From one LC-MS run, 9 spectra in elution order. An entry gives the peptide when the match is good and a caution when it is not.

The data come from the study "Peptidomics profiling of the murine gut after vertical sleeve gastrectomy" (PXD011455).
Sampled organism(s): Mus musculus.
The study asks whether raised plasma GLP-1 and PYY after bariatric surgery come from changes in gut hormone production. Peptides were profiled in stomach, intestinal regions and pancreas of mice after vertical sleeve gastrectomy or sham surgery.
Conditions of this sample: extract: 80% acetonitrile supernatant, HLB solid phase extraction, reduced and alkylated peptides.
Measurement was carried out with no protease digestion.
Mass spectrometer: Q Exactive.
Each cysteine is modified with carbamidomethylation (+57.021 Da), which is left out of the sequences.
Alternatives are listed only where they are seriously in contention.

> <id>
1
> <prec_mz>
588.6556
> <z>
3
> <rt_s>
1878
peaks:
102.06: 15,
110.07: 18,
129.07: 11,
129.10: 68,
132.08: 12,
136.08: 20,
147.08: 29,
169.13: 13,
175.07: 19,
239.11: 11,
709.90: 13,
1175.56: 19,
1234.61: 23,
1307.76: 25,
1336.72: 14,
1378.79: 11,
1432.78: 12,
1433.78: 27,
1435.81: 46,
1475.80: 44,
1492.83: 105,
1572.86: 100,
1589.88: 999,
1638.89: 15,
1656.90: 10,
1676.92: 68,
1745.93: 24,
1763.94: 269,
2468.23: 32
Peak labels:
- 1589.88: y15
- 1763.94: precursor
- 1492.83: y14
- 1572.86: y15-NH3
- 1676.92: y16
- 1435.81: y13
- 1475.80: y14-NH3
- 147.08: a2
- 1307.76: y11
- 136.08: Y immonium
- 175.07: b2
- 709.90: y13-NH3^2
- 129.07: int GA
- 1378.79: y12
Ranking:
1. SSPGGAYVTRSSAVRLR (good, 90%)
Mods: none
Chemical formula: C74H126N26O24
Mass error: +0.6 ppm
Organism: Mus musculus
Neutral mass: 1762.945 Da

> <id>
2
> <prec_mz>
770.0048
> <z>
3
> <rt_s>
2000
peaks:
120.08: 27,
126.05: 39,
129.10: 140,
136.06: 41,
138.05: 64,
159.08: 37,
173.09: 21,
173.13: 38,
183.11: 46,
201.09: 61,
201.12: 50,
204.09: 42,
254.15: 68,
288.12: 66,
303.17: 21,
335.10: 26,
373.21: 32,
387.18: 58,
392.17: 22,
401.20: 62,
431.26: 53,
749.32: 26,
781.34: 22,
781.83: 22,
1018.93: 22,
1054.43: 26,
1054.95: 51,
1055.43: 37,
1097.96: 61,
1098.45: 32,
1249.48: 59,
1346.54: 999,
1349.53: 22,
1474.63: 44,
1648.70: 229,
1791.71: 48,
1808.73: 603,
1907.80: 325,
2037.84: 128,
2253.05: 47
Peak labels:
- 1346.54: y11
- 1808.73: y15
- 1907.80: y16
- 1648.70: y14
- 254.15: b3-H2O
- 288.12: int SAE
- 401.20: b4
- 201.09: int AE
- 1097.96: y19^2
- 1249.48: y10
- 387.18: int SAEV
- 201.12: b2
- 1791.71: y15-NH3
- 183.11: b2-H2O
- 1474.63: y12
- 173.13: a2
- 159.08: int SA
- 373.21: a4
- 749.32: y6
- 1054.43: y18^2
- 335.10: int CSS
- 1018.93: y17^2
- 392.17: y3
- 781.34: y13^2
- 303.17: int SSK
- 173.09: int AE-CO
Ranking:
1. ISAEVCSSKPPQCDEEVCGR (firm, 99%)
Mods: only the fixed ones
Chemical formula: C91H150N28O36S3
Mass error: -0.2 ppm
Organism: Mus musculus
Neutral mass: 2306.993 Da

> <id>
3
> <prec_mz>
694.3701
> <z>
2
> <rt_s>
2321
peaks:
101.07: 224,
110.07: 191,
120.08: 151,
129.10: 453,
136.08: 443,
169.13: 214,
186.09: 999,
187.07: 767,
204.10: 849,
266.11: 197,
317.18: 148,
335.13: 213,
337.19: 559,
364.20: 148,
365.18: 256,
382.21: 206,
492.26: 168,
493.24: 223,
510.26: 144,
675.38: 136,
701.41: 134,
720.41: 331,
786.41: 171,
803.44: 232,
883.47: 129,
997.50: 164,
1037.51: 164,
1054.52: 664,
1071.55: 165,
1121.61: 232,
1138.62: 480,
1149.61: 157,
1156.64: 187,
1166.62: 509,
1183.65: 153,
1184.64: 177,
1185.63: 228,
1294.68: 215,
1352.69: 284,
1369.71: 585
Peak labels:
- 186.09: b2
- 204.10: y2
- 187.07: y2-NH3
- 1054.52: b10-NH3
- 1166.62: b11-H2O
- 136.08: Y immonium
- 720.41: b7-NH3
- 365.18: b4-NH3
- 1185.63: y11-NH3
- 493.24: b5-NH3
- 1294.68: b12-H2O
- 335.13: int YNG
- 382.21: b4
- 266.11: b3-NH3
- 1156.64: a11
- 1184.64: b11
- 492.26: b5-H2O
- 1071.55: b10
- 997.50: b9-NH3
- 317.18: y3
- 364.20: b4-H2O
- 510.26: b5
- 883.47: b8-NH3
Ranking:
1. QGPVQKVYNGLQG (good, 90%)
Mods: none
Chemical formula: C61H98N18O19
Mass error: +0.1 ppm
Organism: Mus musculus
Neutral mass: 1386.726 Da

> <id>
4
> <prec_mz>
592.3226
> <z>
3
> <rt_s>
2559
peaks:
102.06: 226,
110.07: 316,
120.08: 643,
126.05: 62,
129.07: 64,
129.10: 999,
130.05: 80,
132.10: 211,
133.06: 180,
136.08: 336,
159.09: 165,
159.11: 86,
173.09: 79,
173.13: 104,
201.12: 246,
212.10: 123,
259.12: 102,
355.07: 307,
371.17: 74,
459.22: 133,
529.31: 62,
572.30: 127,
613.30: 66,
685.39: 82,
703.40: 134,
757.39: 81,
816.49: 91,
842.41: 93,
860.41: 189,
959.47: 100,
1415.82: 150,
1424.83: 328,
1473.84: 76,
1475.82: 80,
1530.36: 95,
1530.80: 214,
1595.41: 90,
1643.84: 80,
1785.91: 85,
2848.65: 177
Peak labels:
- 1530.80: b15
- 132.10: y1
- 860.41: b9
- 703.40: y6
- 459.22: int DTKN
- 959.47: b10
- 842.41: b9-H2O
- 816.49: y7
- 685.39: y6-H2O
- 757.39: b15-NH3^2
- 1643.84: b16
- 173.09: b2
- 613.30: b7-H2O
Ranking:
1. ATKADGSTQVIDTKNIL (good, 90%)
Mods: none
Chemical formula: C75H131N21O28
Mass error: -0.7 ppm
Organism: Mus musculus
Neutral mass: 1773.946 Da

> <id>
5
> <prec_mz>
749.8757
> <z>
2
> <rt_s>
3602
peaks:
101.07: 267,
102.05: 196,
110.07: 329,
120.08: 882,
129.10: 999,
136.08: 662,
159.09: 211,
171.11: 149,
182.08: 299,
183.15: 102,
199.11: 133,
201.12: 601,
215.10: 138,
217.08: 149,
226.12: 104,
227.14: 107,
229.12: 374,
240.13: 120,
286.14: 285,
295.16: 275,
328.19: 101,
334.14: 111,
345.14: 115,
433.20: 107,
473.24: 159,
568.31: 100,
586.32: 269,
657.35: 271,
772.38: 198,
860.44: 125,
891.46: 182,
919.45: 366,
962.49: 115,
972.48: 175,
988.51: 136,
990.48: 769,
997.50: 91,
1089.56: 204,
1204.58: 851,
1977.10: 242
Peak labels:
- 120.08: F immonium
- 1204.58: b11
- 990.48: b9
- 136.08: Y immonium
- 201.12: int DL-CO
- 229.12: int DL
- 919.45: b8
- 182.08: y1
- 286.14: int AVD
- 295.16: y2
- 657.35: b6
- 586.32: b5
- 101.07: Q immonium
- 1089.56: b10
- 772.38: b7
- 972.48: b9-H2O
- 473.24: b4
- 171.11: int AV
- 217.08: b2
- 215.10: int VD
- 962.49: a9
- 345.14: b3
- 334.14: int ADF
- 433.20: int DFAV
- 328.19: int VDL
- 568.31: b5-H2O
Ranking:
1. TDQKIADFAVDLY (firm, 99%)
Mods: none
Chemical formula: C68H103N15O23
Mass error: +1.1 ppm
Organism: Mus musculus
Neutral mass: 1497.737 Da

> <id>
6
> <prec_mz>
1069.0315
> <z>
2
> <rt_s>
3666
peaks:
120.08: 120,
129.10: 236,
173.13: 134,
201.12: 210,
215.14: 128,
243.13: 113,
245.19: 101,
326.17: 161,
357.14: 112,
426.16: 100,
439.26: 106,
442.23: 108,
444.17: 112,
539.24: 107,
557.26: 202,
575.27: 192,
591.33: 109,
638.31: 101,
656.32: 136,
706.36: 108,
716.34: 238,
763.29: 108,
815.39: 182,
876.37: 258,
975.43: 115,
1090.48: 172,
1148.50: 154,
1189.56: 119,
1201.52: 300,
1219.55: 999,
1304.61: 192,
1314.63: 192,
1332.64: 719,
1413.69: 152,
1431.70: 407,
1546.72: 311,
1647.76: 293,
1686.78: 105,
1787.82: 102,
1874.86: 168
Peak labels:
- 1219.55: b11
- 1332.64: b12
- 1431.70: b13
- 1546.72: b14
- 1201.52: b11-H2O
- 1647.76: b15
- 716.34: b13^2
- 201.12: int SL
- 1314.63: b12-H2O
- 815.39: b15-H2O^2
- 1874.86: b18-H2O
- 326.17: b3-H2O
- 1148.50: b10
- 1413.69: b13-H2O
- 173.13: int SL-CO
- 215.14: a2
- 243.13: b2
- 591.33: y6
- 706.36: y7
- 439.26: b4-H2O
- 1686.78: b16-H2O
- 1787.82: b17-H2O
- 245.19: y2
Ranking:
1. ELTLCKGGCEAIVDTGTSLL (good, 90%)
Mods: only the fixed ones
Chemical formula: C89H153N23O33S2
Mass error: +2.0 ppm
Neutral mass: 2136.048 Da

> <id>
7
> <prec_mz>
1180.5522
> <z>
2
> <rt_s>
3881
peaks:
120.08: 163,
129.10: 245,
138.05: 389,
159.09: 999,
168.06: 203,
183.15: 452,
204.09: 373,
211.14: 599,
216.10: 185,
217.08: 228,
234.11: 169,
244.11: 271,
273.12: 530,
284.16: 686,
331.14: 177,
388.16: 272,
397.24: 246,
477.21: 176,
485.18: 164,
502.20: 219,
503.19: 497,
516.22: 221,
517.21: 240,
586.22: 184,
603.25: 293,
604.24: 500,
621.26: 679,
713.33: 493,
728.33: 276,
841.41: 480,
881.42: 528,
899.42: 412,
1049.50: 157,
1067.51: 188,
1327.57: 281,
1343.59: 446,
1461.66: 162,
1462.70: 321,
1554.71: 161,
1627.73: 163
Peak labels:
- 159.09: W immonium
- 284.16: b3
- 621.26: y6
- 211.14: int PL
- 273.12: y3-H2O
- 881.42: b9-H2O
- 604.24: y6-NH3
- 503.19: int PSSCA
- 183.15: int PL-CO
- 899.42: b9
- 603.25: y6-H2O
- 388.16: int SGWG
- 244.11: int GW
- 397.24: b4
- 217.08: y2-NH3
- 516.22: y5-H2O
- 1067.51: b11
- 216.10: y2-H2O
- 331.14: int SGW
- 477.21: y4
- 234.11: y2
- 1461.66: y14
- 1049.50: b11-H2O
Ranking:
1. SVPLPSSCAPAGTQCLISGWGNT (good, 90%)
Mods: only the fixed ones
Chemical formula: C100H158N28O34S2
Mass error: -1.6 ppm
Organism: Mus musculus
Neutral mass: 2359.090 Da

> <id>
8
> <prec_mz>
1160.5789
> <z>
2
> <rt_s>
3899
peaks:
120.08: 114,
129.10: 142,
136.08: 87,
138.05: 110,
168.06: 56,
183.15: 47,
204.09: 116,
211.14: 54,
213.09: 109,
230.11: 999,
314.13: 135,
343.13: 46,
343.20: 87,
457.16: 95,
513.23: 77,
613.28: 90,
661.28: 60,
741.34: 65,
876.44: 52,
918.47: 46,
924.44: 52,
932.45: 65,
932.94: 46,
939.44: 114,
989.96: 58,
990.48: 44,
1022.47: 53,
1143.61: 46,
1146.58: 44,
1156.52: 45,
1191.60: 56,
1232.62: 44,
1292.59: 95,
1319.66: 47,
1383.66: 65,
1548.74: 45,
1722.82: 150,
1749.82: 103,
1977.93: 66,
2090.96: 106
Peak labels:
- 230.11: y2
- 314.13: int DPT
- 120.08: F immonium
- 213.09: y2-NH3
- 1749.82: b17-H2O
- 613.28: b6
- 343.20: y3
- 513.23: int PTDAQ
- 1977.93: b19
- 741.34: b7
- 211.14: int PI
- 183.15: int PI-CO
- 932.94: b18^2
- 1156.52: b11-NH3
Ranking:
1. LDPTDAQFVDAIHTDAGPIIPN (tentative, 60%)
Neutral mass: 2319.143 Da

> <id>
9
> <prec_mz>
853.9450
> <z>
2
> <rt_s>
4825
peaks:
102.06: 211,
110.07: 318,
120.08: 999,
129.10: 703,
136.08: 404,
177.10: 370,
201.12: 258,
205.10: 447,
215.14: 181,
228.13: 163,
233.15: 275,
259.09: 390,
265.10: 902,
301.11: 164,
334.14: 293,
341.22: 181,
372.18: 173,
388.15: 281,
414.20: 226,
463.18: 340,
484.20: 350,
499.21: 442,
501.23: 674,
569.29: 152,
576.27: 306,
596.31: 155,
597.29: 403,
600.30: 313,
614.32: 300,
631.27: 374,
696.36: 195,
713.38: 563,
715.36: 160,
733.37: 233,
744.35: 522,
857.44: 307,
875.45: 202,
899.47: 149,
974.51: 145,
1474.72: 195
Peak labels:
- 120.08: F immonium
- 744.35: b7-H2O
- 205.10: b2
- 177.10: a2
- 463.18: b4
- 857.44: b8-H2O
- 576.27: b5
- 334.14: b3
- 388.15: int SGEN
- 233.15: y2
- 733.37: y7
- 414.20: int GENL
- 102.06: y1-H2O
- 875.45: b8
- 1474.72: b14
- 341.22: int NLL
- 215.14: y2-H2O
- 372.18: int EEL
- 301.11: int GEN
- 715.36: y7-H2O
- 974.51: b9
Ranking:
1. GFEELSVLVSGENLLT (good, 90%)
Mods: none
Chemical formula: C76H123N17O27
Mass error: -1.2 ppm
Organism: Mus musculus
Neutral mass: 1705.875 Da